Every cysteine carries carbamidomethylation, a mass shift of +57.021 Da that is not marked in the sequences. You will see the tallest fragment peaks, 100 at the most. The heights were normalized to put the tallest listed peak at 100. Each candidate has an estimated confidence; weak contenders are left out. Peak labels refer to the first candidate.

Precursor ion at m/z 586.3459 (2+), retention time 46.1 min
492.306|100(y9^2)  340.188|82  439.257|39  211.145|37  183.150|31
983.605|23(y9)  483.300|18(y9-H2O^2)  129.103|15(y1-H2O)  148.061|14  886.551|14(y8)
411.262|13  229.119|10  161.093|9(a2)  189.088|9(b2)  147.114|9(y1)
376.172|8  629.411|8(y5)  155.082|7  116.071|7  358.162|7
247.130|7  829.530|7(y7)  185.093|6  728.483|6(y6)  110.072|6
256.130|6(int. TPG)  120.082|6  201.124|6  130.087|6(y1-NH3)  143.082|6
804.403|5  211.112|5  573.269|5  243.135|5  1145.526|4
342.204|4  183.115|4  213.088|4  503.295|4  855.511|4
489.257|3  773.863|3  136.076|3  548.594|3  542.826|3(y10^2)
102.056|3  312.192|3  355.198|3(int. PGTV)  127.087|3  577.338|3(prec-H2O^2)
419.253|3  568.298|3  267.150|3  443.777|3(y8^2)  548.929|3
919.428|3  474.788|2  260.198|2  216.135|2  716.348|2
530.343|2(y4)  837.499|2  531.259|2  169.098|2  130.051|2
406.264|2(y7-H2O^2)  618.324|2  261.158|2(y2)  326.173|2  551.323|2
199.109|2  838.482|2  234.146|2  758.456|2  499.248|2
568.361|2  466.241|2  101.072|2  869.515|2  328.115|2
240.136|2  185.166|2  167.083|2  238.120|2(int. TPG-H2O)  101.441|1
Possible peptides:
- STPGTVVRLNK (high)
Chemical formula: C50H90N16O16 | Monoisotopic mass: 1170.6721 Da | Precursor mass error: +4.4 ppm | Bonds covered: 9 of 10 | Protein match: BPI fold-containing family B member 2 (BPIFB2, Q8N4F0) | Species: Homo sapiens | Measured neutral mass: 1170.677 Da

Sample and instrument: Derived from Homo sapiens. Sample details: method: Q Exactive, LC-MS/MS. Fragmentation type: HCD.